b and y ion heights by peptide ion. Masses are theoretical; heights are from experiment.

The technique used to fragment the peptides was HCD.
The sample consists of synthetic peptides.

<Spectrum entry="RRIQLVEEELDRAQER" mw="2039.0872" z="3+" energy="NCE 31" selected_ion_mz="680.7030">
<masses>157.108 175.119 304.162 313.210 330.183 383.756 387.696 426.294 432.220 444.238 448.277 503.257 508.760 512.799 573.281 577.320 633.862 637.802 659.358 687.336 691.375 743.878 769.426 807.908 864.450 868.974 895.547 933.495 942.500 1024.590 1153.632 1381.743</masses>
<heights>0.10 0.58 0.01 0.03 1.00 0.02 0.03 0.01 0.01 0.28 0.06 0.08 0.33 0.04 0.39 0.06 0.03 0.02 0.06 0.01 0.19 0.02 0.03 0.03 0.09 0.03 0.07 0.19 0.09 0.04 0.02 0.06</heights>
<ion>"b2++" "y1" "y2" "b2" "y5++" "b6++" "y6++" "b3" "y3" "y7++" "b7++" "y4" "y8++" "b8++" "y9++" "b9++" "b10++" "y10++" "y5" "y11++" "b11++" "y12++" "b12++" "y13++" "y14++" "b14++" "b7" "b15++" "y15++" "b8" "b9" "b11"</ion>
</Spectrum>

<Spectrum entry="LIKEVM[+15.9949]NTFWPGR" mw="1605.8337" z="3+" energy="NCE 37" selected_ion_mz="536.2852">
<masses>165.100 175.119 227.175 232.140 258.140 329.193 365.712 473.257 484.313 515.273 583.381 662.341 690.840 730.417 763.389 844.460 877.432 945.507</masses>
<heights>0.08 0.24 0.09 0.10 0.01 1.00 0.01 0.02 0.07 0.78 0.04 0.59 0.04 0.05 0.08 0.04 0.09 0.01</heights>
<ion>"y3++" "y1" "b2" "y2" "y4++" "y3" "b6++" "b8++" "b4" "y4" "b5" "y5" "y11++" "b6" "y6" "b7" "y7" "b8"</ion>
</Spectrum>

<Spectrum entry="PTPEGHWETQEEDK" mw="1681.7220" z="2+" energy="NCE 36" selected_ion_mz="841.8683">
<masses>147.113 199.108 262.140 391.182 482.225 520.225 601.260 619.283 629.770 648.284 694.292 742.818 749.331 793.342 805.363 878.374 934.405 1035.453 1064.453 1201.512 1258.533 1387.576 1484.629</masses>
<heights>0.40 0.66 0.75 0.26 0.03 0.28 0.24 0.12 0.24 0.16 0.14 1.00 0.55 0.16 0.04 0.50 0.03 0.02 0.93 0.18 0.33 0.13 0.17</heights>
<ion>"y1" "b2" "y2" "y3" "b5" "y4" "y9++" "b6" "y10++" "y5" "y11++" "y12++" "y6" "y13++" "b7" "y7" "b8" "b9" "y8" "y9" "y10" "y11" "y12"</ion>
</Spectrum>

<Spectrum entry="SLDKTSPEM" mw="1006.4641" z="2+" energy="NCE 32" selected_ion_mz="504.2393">
<masses>150.058 201.123 279.101 316.150 365.193 376.154 444.245 463.186 545.293 564.233 632.325 692.328 729.378 807.355 858.420</masses>
<heights>1.00 0.83 0.05 0.07 0.04 0.59 0.08 0.15 0.13 0.02 0.49 0.15 0.05 0.85 0.20</heights>
<ion>"y1" "b2" "y2" "b3" "b7++" "y3" "b4" "y4" "b5" "y5" "b6" "y6" "b7" "y7" "b8"</ion>
</Spectrum>

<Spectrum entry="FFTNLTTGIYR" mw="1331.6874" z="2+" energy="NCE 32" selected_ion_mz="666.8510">
<masses>175.119 295.144 338.182 396.192 508.288 609.336 710.383 823.467 937.510 1038.558 1185.626</masses>
<heights>0.12 0.28 0.14 0.06 0.18 0.36 0.95 0.40 0.48 1.00 0.13</heights>
<ion>"y1" "b2" "y2" "b3" "y4" "y5" "y6" "y7" "y8" "y9" "y10"</ion>
</Spectrum>

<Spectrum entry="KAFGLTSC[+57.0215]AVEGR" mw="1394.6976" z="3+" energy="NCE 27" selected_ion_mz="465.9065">
<masses>175.119 200.139 230.629 232.140 266.148 309.684 346.163 347.208 361.183 389.679 404.229 433.215 440.203 460.251 468.734 517.313 531.289 618.361 691.319 705.393 778.351 865.424 879.399 936.461 1035.529</masses>
<heights>0.06 0.03 0.11 0.31 0.03 0.09 0.16 0.04 0.78 0.05 0.06 0.02 0.03 1.00 0.02 0.37 1.00 0.23 0.35 0.17 0.18 0.13 0.03 0.21 0.01</heights>
<ion>"y1" "b2" "y4++" "y2" "y5++" "b6++" "y6++" "b3" "y3" "y7++" "b4" "b8++" "y8++" "y4" "b9++" "b5" "y5" "b6" "y6" "b7" "y7" "b8" "y8" "b9" "b10"</ion>
</Spectrum>

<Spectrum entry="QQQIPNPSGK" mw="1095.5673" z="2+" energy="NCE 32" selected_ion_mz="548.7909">
<masses>147.113 204.134 257.124 291.166 300.161 385.183 388.219 498.267 502.262 599.315 709.363 712.399 840.457</masses>
<heights>0.02 0.08 0.11 0.03 0.02 0.05 0.44 0.02 0.06 1.00 0.01 0.14 0.08</heights>
<ion>"y1" "y2" "b2" "y3" "y6++" "b3" "y4" "b4" "y5" "y6" "b6" "y7" "y8"</ion>
</Spectrum>

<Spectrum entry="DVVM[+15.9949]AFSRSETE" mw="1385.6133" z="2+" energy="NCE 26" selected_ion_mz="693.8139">
<masses>148.060 215.103 249.108 314.171 378.151 461.206 461.726 465.183 505.242 532.244 537.232 569.763 586.766 620.287 621.284 679.312 708.316 766.344 855.384 922.445 926.421 1009.477 1073.457 1138.520 1172.525 1239.567</masses>
<heights>0.17 0.65 0.62 0.44 0.01 0.32 0.06 0.03 0.11 0.24 0.22 0.05 0.58 0.08 0.17 0.07 0.52 0.03 0.66 0.12 1.00 0.20 0.69 0.40 0.15 0.06</heights>
<ion>"y1" "b2" "y2" "b3" "y3" "b4" "b8++" "y4" "b9++" "b5" "y9++" "b10++" "y10++" "b11++" "y5" "b6" "y6" "b7" "y7" "b8" "y8" "b9" "y9" "b10" "y10" "b11"</ion>
</Spectrum>

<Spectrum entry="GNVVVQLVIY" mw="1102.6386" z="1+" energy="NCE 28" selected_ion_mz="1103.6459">
<masses>271.140 370.208 469.277 597.336 710.420 809.488 922.572</masses>
<heights>0.34 0.49 0.40 0.23 1.00 0.84 0.14</heights>
<ion>"b3" "b4" "b5" "b6" "b7" "b8" "b9"</ion>
</Spectrum>

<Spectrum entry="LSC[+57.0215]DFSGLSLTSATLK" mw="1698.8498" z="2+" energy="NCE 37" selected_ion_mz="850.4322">
<masses>147.113 201.123 260.197 361.245 432.282 476.181 519.314 620.361 623.249 733.445 767.303 820.477 933.562 990.583 1077.615 1224.683 1339.710 1499.741 1586.773</masses>
<heights>0.47 0.58 0.37 0.59 0.49 0.30 0.82 0.91 0.05 0.40 0.04 1.00 0.24 0.82 0.84 0.31 0.22 0.04 0.05</heights>
<ion>"y1" "b2" "y2" "y3" "y4" "b4" "y5" "y6" "b5" "y7" "b7" "y8" "y9" "y10" "y11" "y12" "y13" "y14" "y15"</ion>
</Spectrum>

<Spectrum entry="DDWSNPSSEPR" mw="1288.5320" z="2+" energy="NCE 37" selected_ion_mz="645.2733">
<masses>175.119 231.061 272.172 336.669 393.691 401.214 417.140 488.246 504.173 575.278 672.331 786.374 873.406 1059.485</masses>
<heights>0.10 0.10 0.58 0.05 0.01 0.02 0.07 0.06 0.04 0.10 1.00 0.23 0.33 0.02</heights>
<ion>"y1" "b2" "y2" "y6++" "y7++" "y3" "b3" "y4" "b4" "y5" "y6" "y7" "y8" "y9"</ion>
</Spectrum>